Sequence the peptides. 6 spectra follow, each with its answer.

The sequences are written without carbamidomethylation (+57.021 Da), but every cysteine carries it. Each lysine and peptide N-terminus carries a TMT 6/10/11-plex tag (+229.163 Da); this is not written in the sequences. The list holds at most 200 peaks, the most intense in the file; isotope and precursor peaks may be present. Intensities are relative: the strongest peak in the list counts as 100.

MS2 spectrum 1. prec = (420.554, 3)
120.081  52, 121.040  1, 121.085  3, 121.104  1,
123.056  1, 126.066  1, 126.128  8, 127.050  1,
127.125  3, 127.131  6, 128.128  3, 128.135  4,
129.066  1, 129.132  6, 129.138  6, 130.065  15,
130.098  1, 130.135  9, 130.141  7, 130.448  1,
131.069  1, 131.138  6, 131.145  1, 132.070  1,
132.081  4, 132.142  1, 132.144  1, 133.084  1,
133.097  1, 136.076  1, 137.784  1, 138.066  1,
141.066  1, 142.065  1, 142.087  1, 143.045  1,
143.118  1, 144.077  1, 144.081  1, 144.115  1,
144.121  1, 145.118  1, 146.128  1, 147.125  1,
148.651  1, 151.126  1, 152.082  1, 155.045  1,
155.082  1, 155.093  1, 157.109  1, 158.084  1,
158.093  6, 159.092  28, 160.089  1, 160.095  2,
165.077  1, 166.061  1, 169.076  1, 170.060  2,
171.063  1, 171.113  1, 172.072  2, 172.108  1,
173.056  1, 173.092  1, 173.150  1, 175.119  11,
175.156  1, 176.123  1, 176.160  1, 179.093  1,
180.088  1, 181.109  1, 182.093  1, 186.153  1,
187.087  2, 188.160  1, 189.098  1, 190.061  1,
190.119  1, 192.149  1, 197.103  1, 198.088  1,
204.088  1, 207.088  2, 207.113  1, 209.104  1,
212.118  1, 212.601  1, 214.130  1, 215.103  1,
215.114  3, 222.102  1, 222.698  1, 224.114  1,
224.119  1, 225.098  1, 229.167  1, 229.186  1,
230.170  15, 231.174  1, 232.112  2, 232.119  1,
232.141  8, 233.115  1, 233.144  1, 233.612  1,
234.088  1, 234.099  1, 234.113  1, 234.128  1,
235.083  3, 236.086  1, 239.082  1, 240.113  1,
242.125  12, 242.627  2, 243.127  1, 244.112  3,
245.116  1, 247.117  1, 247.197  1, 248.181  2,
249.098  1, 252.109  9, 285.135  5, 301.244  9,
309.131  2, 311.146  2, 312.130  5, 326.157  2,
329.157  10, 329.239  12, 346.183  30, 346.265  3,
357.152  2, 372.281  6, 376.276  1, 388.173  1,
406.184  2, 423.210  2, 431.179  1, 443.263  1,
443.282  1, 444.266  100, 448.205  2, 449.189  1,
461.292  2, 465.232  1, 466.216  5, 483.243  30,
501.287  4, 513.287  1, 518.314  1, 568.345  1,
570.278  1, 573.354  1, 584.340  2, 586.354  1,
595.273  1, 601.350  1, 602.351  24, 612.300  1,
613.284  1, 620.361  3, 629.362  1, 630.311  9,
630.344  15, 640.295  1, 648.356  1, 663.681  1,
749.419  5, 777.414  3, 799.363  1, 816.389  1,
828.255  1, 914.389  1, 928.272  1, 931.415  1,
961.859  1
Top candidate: VDWFHNGR (0.99)
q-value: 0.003 | Order not shown by the fragments: none
Labelled peaks: imm. F at 120.081; imm. F iso1 at 121.085; reporter ion at 126.128; reporter ion at 127.125; reporter ion at 127.131; reporter ion at 128.128; reporter ion at 128.135; reporter ion at 129.132; reporter ion at 129.138; reporter ion at 130.135; reporter ion at 130.141; reporter ion at 131.138; reporter ion at 131.145; internal NG-28 at 144.077; y1-18 at 157.109; y1-17 at 158.093; imm. W at 159.092; imm. W iso1 at 160.095; internal NG at 172.072; y1 at 175.119; y1 iso1 at 176.123; y2-18 at 214.130; y2-17 at 215.114; internal HN-28 at 224.114; cleaved tag at 230.170; cleaved tag iso1 at 231.174; y2 at 232.141; y2 iso1 at 233.144; y4-17(2+) at 233.612; y4-17(2+) iso1 at 234.113; y4(2+) at 242.125; y4(2+) iso1 at 242.627; y4(2+) iso2 at 243.127; internal HN at 252.109; internal FH at 285.135; a1 at 301.244; internal HNG at 309.131; y7(3+) at 311.146; y3-17 at 329.157; b1 at 329.239; y3 at 346.183; b2 at 444.266; y4-18 at 465.232; y7(2+) at 466.216; y4 at 483.243; a3 at 602.351; y5-17 at 613.284; y5 at 630.311; b3 at 630.344; a4 at 749.419; b4 at 777.414; y6-17 at 799.363; y6 at 816.389; y7-17 at 914.389; y7 at 931.415

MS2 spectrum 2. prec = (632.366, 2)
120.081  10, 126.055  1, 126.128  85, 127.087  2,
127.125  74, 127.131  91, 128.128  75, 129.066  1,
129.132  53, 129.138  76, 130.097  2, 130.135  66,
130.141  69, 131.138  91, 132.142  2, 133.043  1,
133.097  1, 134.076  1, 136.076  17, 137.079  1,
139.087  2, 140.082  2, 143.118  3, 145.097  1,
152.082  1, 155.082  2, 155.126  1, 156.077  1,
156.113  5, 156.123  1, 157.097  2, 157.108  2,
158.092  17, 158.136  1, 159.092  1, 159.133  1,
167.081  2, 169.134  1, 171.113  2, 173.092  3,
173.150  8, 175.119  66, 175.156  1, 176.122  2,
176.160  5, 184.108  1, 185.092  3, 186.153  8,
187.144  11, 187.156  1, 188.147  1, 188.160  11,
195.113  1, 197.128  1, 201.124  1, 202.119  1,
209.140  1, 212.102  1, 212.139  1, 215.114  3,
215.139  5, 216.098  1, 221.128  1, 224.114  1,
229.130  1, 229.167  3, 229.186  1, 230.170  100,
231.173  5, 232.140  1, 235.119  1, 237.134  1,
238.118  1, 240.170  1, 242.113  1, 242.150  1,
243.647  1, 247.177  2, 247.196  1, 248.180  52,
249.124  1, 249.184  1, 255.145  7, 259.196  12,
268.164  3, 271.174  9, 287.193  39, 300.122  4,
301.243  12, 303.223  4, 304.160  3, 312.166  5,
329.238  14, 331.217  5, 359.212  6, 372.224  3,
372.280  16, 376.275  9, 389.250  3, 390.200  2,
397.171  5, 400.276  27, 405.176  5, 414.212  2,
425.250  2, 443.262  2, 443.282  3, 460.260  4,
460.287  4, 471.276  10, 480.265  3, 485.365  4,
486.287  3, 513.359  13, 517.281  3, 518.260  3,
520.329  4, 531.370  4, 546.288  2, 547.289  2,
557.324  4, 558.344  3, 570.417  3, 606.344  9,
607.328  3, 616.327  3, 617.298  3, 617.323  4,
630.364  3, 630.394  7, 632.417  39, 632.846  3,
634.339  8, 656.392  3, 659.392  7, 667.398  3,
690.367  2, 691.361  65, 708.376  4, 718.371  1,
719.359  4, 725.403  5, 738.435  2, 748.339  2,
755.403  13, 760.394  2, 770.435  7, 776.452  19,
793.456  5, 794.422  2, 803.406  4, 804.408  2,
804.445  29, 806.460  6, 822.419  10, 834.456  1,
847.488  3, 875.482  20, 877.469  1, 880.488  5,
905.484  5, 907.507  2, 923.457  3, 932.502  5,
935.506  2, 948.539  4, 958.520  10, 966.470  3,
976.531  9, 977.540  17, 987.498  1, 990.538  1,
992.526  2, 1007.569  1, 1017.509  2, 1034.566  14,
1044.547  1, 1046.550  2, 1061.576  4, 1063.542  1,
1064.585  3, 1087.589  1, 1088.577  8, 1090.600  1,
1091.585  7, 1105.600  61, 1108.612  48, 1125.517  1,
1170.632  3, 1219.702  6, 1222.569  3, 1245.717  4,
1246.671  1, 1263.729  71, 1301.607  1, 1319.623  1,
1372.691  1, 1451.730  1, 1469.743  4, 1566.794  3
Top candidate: GPSYGIATIR (0.99)
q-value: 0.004 | Order not shown by the fragments: none
Labelled peaks: reporter ion at 126.128; reporter ion at 127.125; reporter ion at 127.131; reporter ion at 128.128; reporter ion at 129.132; reporter ion at 129.138; reporter ion at 130.135; reporter ion at 130.141; reporter ion at 131.138; reporter ion iso1 at 132.142; imm. Y at 136.076; imm. Y iso1 at 137.079; y1-18 at 157.108; y1-17 at 158.092; y1 at 175.119; y1 iso1 at 176.122; cleaved tag at 230.170; cleaved tag iso1 at 231.173; internal GIA at 242.150; a1 at 259.196; y2-17 at 271.174; b1 at 287.193; y3-17 at 372.224; y3 at 389.250; internal PSYG at 405.176; y4-17 at 443.262; a3 at 443.282; y4 at 460.287; b3 at 471.276; y9-18(2+) at 480.265; internal PSYGI at 518.260; a4 at 606.344; b4-18 at 616.327; y6 at 630.394; b4 at 634.339; b5 at 691.361; a6 at 776.452; y7 at 793.456; b6 at 804.445; a7 at 847.488; b7 at 875.482; y8 at 880.488; a8 at 948.539; b8-18 at 958.520; b8 at 976.531; y9 at 977.540; parent at 1263.729

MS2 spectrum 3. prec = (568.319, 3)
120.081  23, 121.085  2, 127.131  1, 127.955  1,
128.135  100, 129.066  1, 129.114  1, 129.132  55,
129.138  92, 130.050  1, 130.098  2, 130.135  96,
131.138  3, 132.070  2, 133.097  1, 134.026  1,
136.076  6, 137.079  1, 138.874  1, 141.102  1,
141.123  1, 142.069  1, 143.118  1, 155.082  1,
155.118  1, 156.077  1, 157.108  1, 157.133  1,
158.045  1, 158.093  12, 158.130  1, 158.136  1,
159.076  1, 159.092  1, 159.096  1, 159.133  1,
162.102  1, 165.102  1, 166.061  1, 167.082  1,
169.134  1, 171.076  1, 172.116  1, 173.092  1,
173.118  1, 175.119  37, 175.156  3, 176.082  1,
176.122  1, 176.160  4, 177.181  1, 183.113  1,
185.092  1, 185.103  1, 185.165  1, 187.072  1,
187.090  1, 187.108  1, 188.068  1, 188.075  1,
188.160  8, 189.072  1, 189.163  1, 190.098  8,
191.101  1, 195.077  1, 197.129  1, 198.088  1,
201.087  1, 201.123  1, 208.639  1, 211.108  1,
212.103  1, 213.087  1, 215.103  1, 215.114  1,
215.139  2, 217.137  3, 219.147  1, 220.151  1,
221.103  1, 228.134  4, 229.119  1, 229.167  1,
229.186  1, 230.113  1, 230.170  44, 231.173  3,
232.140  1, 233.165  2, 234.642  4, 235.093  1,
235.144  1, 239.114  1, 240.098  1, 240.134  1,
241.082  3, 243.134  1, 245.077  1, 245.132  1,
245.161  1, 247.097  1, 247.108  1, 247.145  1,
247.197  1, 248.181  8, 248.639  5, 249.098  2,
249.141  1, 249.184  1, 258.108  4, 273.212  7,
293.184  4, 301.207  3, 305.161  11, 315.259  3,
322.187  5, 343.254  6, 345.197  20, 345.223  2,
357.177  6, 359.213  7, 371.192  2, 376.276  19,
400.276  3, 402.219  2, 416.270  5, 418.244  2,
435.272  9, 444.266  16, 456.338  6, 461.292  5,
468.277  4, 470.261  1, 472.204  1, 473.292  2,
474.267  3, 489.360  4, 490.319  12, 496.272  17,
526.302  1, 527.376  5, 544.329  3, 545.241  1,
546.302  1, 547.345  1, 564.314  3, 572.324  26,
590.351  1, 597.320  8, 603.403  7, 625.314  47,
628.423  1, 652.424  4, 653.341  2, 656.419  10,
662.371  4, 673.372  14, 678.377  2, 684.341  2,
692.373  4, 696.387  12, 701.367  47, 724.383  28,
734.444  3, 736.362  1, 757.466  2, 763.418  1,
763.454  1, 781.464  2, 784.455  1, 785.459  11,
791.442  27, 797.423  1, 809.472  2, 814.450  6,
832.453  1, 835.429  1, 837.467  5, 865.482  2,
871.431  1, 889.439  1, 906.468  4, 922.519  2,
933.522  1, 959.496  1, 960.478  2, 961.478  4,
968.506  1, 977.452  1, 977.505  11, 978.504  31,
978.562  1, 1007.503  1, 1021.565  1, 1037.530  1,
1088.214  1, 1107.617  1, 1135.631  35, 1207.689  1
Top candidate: EHEVIMMINK at M+1 (0.99)
Order not shown by the fragments: none
Labelled peaks: reporter ion at 127.131; reporter ion at 128.135; reporter ion at 129.132; reporter ion at 129.138; reporter ion at 130.135; reporter ion at 131.138; cleaved tag at 230.170; cleaved tag iso1 at 231.173; b2(2+) at 248.639; b2(2+) iso1 at 249.141; b1 at 359.213; y1 at 376.276; a2 at 468.277; y2-17 at 473.292; y2 at 490.319; b2 at 496.272; a3 at 597.320; y3 at 603.403; b3 at 625.314; a4 at 696.387; b4 at 724.383; y4 at 734.444; a5 at 809.472; b5 at 837.467; y5 at 865.482; b6 at 968.506; y6 at 978.562

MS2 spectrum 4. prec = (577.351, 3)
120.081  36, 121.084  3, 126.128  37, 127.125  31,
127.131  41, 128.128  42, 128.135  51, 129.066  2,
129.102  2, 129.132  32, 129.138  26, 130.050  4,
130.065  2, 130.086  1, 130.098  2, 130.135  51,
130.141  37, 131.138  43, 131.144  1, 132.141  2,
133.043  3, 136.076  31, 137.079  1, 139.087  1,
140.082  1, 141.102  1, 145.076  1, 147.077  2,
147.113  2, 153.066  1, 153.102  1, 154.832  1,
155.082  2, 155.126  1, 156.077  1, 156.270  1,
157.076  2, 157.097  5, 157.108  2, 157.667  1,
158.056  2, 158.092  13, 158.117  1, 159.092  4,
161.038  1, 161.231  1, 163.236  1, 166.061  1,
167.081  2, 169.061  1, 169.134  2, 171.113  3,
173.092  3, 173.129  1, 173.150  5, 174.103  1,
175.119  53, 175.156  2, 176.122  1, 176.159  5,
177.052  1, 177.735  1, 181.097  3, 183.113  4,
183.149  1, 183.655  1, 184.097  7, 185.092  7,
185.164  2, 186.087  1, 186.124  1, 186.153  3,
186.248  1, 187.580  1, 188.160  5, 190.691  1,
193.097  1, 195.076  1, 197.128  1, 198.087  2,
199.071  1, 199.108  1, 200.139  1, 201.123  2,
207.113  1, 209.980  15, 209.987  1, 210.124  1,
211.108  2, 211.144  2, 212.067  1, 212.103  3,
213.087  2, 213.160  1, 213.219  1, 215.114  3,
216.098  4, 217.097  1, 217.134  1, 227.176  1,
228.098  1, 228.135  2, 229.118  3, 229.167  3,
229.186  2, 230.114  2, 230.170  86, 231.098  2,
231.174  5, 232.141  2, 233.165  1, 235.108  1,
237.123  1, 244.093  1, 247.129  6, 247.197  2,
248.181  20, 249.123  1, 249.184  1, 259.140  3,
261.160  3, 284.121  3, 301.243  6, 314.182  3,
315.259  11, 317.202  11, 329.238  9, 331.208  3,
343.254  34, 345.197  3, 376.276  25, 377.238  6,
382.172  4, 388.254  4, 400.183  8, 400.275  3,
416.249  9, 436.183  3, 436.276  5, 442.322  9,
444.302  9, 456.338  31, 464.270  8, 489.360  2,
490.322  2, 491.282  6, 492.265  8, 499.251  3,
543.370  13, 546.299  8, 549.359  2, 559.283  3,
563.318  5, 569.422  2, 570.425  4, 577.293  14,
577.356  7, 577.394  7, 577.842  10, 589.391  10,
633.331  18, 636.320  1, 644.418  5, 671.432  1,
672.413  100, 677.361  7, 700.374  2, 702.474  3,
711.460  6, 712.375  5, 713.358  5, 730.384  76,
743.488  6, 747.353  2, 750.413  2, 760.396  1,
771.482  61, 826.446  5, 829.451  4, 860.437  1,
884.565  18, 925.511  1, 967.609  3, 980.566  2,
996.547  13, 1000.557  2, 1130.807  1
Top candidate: LTVEVLIPSSQVGR at M+3 (0.99)
Order not shown by the fragments: S10-Q11
Labelled peaks: reporter ion at 126.128; reporter ion at 127.125; reporter ion at 127.131; reporter ion at 128.128; reporter ion at 128.135; internal VG-28 at 129.102; reporter ion at 129.132; reporter ion at 129.138; reporter ion at 130.135; reporter ion at 130.141; reporter ion at 131.138; reporter ion at 131.144; reporter ion iso1 at 132.141; internal VG at 157.097; y1-18 at 157.108; y1-17 at 158.092; internal PS-18 at 167.081; internal TV-28 at 173.129; y1 at 175.119; y1 iso1 at 176.122; internal TV-18 at 183.113; internal IP-28 at 183.149; internal PS at 185.092; internal VL-28 at 185.164; internal SQ-18 at 198.087; internal QV-28 at 200.139; internal TV at 201.123; internal VE-18 at 211.108; internal IP at 211.144; internal VL at 213.160; y2-17 at 215.114; internal SQ at 216.098; internal LI at 227.176; internal QV at 228.135; internal VE at 229.118; cleaved tag at 230.170; cleaved tag iso1 at 231.174; y2 at 232.141; y3-17 at 314.182; a1 at 315.259; y3 at 331.208; b1 at 343.254; internal PSSQ at 400.183; b2 at 444.302; internal PSSQV at 499.251; b3 at 543.370; y5 at 546.299; y6 at 633.331; a4 at 644.418; b4 at 672.413; y7-18 at 712.375; y7-17 at 713.358; y7 at 730.384; a5 at 743.488; b5 at 771.482; y8-17 at 826.446; b6 at 884.565

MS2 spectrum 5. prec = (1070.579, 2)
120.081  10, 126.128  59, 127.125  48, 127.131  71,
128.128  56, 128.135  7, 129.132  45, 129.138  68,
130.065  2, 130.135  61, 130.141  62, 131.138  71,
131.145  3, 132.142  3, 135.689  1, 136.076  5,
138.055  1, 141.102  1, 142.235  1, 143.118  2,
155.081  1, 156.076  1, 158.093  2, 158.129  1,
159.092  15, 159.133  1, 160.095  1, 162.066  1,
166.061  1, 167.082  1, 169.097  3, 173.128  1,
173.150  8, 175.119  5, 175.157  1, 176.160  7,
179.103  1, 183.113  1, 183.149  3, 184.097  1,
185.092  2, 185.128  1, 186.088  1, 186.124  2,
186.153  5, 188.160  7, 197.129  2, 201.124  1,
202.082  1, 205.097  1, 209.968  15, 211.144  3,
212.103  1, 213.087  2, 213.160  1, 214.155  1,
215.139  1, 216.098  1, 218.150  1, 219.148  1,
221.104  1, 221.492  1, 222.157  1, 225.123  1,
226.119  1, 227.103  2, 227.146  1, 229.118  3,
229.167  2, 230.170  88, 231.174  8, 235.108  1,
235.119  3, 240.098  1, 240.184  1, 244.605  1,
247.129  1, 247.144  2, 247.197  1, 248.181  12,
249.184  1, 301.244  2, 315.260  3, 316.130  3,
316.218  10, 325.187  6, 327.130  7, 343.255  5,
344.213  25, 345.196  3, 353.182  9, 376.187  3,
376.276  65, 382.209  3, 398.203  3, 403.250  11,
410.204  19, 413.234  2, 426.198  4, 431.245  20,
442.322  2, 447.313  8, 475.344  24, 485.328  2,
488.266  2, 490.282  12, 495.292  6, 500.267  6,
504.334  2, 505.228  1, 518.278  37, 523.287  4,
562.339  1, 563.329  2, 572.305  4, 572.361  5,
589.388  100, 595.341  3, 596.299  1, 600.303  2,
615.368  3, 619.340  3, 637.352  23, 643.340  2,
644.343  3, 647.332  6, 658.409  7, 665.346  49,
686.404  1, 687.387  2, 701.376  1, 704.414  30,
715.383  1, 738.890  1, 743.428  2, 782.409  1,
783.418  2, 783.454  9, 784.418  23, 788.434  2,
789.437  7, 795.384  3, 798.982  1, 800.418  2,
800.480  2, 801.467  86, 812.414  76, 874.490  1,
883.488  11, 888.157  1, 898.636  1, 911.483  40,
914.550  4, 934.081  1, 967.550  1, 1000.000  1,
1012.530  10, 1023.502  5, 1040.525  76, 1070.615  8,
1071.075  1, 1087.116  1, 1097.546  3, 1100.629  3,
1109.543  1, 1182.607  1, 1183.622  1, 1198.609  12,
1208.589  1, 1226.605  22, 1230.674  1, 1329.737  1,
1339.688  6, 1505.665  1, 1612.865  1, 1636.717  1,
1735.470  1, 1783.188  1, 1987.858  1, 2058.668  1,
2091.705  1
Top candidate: NSSFFVEWIPN[Deamidated]NVK (0.99)
Order not shown by the fragments: none
Labelled peaks: imm. F at 120.081; reporter ion at 126.128; reporter ion at 127.125; reporter ion at 127.131; reporter ion at 128.128; reporter ion at 128.135; reporter ion at 129.132; reporter ion at 129.138; reporter ion at 130.135; reporter ion at 130.141; reporter ion at 131.138; reporter ion at 131.145; reporter ion iso1 at 132.142; imm. W at 159.092; imm. W iso1 at 160.095; internal IP-28 at 183.149; internal PN[Deamidated]-28 at 185.092; internal VE-28 at 201.124; internal IP at 211.144; internal PN[Deamidated] at 213.087; internal FV-28 at 219.148; internal VE at 229.118; cleaved tag at 230.170; cleaved tag iso1 at 231.174; internal SF at 235.108; internal FV at 247.144; internal EW at 316.130; a1 at 316.218; internal PN[Deamidated]N at 327.130; b1 at 344.213; internal FVE at 376.187; y1 at 376.276; a2 at 403.250; b2-18 at 413.234; internal PN[Deamidated]NV at 426.198; b2 at 431.245; y2 at 475.344; a3 at 490.282; b3-18 at 500.267; b3 at 518.278; y3-17 at 572.361; y3 at 589.388; a4 at 637.352; b4-18 at 647.332; b4 at 665.346; y4-18 at 686.404; y4-17 at 687.387; y4 at 704.414; a5 at 784.418; b5-17 at 795.384; y5 at 801.467; b5 at 812.414; a6 at 883.488; b6 at 911.483; y6 at 914.550; a7 at 1012.530; b7-17 at 1023.502; b7 at 1040.525; y7 at 1100.629; a8 at 1198.609; b8-18 at 1208.589; b8 at 1226.605; b9 at 1339.688

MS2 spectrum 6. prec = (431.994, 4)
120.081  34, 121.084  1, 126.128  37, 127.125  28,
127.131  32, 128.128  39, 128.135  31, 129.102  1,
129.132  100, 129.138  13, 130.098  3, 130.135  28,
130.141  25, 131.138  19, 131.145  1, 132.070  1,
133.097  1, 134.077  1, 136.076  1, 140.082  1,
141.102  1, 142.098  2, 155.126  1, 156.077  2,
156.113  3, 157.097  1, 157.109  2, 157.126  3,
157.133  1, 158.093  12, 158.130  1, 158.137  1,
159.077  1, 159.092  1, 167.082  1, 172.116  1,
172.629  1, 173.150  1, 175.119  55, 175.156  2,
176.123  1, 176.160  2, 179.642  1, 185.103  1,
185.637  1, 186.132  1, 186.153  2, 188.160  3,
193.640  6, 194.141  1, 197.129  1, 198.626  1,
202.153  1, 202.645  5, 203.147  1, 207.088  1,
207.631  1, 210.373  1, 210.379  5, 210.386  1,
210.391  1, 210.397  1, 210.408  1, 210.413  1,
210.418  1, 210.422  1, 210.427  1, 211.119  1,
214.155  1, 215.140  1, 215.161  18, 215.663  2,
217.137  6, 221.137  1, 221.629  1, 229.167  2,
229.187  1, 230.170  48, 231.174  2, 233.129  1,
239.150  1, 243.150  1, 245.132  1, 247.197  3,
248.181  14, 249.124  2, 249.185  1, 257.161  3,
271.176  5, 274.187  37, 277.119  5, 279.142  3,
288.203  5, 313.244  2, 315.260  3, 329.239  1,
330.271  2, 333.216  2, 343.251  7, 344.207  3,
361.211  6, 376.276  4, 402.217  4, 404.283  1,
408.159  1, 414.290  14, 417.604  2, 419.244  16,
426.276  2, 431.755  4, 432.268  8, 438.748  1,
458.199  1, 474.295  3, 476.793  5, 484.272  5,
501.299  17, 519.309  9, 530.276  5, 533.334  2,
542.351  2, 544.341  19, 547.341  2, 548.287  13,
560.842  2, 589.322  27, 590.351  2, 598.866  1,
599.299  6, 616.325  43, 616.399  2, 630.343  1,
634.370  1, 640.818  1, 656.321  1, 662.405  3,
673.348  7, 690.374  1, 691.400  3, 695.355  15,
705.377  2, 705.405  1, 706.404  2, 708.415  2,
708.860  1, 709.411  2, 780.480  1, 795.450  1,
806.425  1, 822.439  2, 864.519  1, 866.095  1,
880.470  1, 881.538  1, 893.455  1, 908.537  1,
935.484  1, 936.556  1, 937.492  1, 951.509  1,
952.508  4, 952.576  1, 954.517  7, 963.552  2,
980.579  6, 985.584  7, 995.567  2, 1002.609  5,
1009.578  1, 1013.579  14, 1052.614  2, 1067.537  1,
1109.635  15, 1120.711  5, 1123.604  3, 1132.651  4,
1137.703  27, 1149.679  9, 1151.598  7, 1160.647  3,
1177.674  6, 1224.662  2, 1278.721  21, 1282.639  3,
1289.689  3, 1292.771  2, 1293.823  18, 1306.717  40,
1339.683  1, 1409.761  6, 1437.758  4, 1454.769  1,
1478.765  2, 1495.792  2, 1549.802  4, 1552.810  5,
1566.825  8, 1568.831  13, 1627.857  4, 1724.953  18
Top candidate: RDN[Deamidated]GKFEMIR (0.99)
Order not shown by the fragments: none
Labelled peaks: imm. F at 120.081; imm. F iso1 at 121.084; reporter ion at 126.128; reporter ion at 127.125; reporter ion at 127.131; reporter ion at 128.128; reporter ion at 128.135; reporter ion at 129.132; reporter ion at 129.138; reporter ion at 130.135; reporter ion at 130.141; reporter ion at 131.138; reporter ion at 131.145; y1-18 at 157.109; y1-17 at 158.093; y1 at 175.119; y1 iso1 at 176.123; b1(2+) at 193.640; b1(2+) iso1 at 194.141; internal MI-28 at 217.137; cleaved tag at 230.170; cleaved tag iso1 at 231.174; internal MI at 245.132; internal FE-28 at 249.124; y2-17 at 271.176; internal FE at 277.119; y2 at 288.203; b5(3+) at 344.207; y3-17 at 402.217; internal FEM at 408.159; y3 at 419.244; b2-17 at 484.272; b2 at 501.299; y4-18 at 530.276; y4 at 548.287; b3-17 at 599.299; b3 at 616.325; b4-17 at 656.321; b4 at 673.348; internal GKFE at 691.400; y5 at 695.355; b5-17 at 1013.579; y6 at 1052.614; y7 at 1109.635; a6 at 1149.679; b6-17 at 1160.647; b6 at 1177.674; y8 at 1224.662; a7 at 1278.721; b7-17 at 1289.689; b7 at 1306.717; y9 at 1339.683; a8 at 1409.761; b8 at 1437.758; parent at 1724.953

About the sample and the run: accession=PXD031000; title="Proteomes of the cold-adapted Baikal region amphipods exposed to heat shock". The study compares the proteome response to acute heat shock in three amphipod species, two cold-adapted endemics and one widespread Holarctic species. Animals acclimated at 6 °C were exposed to 24.6 °C or kept at 6 °C for 24 h, with additional pre-exposure controls and a pooled reference, multiplexed by TMT 10-plex labelling. Proteolysis was carried out with trypsin. Spectrometer: Q Exactive. Fragments with a clear isotope pattern were recalculated as singly charged ions.